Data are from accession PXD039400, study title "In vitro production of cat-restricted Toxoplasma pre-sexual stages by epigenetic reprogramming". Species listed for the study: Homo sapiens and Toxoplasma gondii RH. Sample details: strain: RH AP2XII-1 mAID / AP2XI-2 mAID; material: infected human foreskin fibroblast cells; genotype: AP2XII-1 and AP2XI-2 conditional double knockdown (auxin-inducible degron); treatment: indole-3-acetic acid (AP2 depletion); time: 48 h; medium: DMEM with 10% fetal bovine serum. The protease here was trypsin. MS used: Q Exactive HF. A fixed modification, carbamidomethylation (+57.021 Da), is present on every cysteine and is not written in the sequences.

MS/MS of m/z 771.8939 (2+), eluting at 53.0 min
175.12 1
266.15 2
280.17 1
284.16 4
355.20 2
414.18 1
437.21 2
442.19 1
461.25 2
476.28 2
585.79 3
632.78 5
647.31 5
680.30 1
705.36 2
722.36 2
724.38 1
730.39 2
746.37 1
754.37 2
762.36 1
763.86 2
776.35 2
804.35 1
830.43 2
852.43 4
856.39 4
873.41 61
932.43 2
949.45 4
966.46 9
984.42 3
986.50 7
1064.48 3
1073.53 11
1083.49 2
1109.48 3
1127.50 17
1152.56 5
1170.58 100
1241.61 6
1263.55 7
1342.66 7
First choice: VTTAPSLPEGEASQR
How sure: 0.99
Mods: none
Molecular formula: C64H107N19O25
Theoretical neutral mass: 1541.7686 Da
Mass error: +3.0 ppm
Backbone bonds with an ion: 11 of 14
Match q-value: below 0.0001
Observed mass: 1541.773 Da
Order not fixed by the main ion series: G10-E11, A12-Q14
What each peak is:
ion	m/z
y1	175.12
y4	461.25
y6	647.31
y7	776.35
y8	873.41
y8^2	437.21
y9	986.50
y10	1073.53
y11	1170.58
y11^2	585.79
y12	1241.61
y13	1342.66
y14^2	722.36
y8-NH3	856.39
y11-H2O	1152.56
b3-H2O	284.16
b4-H2O	355.20
Likely also present: FEHCNFNDVTTR (2+, m/z 770.34): b3 414.18, y4 476.28, y7 852.43, y8 966.46